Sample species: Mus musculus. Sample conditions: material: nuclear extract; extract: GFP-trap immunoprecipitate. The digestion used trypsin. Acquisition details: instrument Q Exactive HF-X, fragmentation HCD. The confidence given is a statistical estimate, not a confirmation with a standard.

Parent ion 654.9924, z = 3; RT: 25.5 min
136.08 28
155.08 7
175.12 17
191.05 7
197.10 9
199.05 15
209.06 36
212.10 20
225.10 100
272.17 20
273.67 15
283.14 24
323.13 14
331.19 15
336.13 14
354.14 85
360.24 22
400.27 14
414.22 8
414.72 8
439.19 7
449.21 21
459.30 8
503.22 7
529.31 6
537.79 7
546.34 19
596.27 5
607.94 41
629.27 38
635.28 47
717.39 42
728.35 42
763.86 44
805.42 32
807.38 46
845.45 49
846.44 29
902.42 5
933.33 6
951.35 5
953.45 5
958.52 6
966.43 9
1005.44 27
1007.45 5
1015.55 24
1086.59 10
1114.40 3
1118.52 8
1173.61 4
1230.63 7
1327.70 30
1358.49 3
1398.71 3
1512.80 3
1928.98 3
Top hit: SHEPNAPGSAGIQTSEKPR
Assignment confidence: 0.99
PTMs: none
Chemical formula: C81H131N27O30
Calculated mass: 1961.9555 Da
Error: -0.1 ppm
Share of listed intensity explained: 51%
Bonds covered: 13 of 18
Protein match: Mitotic deacetylase associated SANT domain protein (Mideas, E9Q2I4)
Organism: Mus musculus
Stretches of unproven order: S1-H2, P4-A6, G8-S9, T14-S15
Peak labels: 175.12 is y1 | 272.17 is y2 | 400.27 is y3 | 529.31 is y4 | 717.39 is y6 | 845.45 is y7 | 1015.55 is y9 | 1086.59 is y10 | 1230.63 is y12 | 1327.70 is y13 | 805.42 is y16^2 | 225.10 is b2 | 354.14 is b3 | 439.19 is b9^2 | 1005.44 is b11 | 503.22 is b11^2 | 1118.52 is b12 | 414.22 is y7-H2O^2 | 414.72 is y7-NH3^2 | 336.13 is b3-H2O | 197.10 is a2 | 155.08 is int PG | 212.10 is int PN | 283.14 is int PNA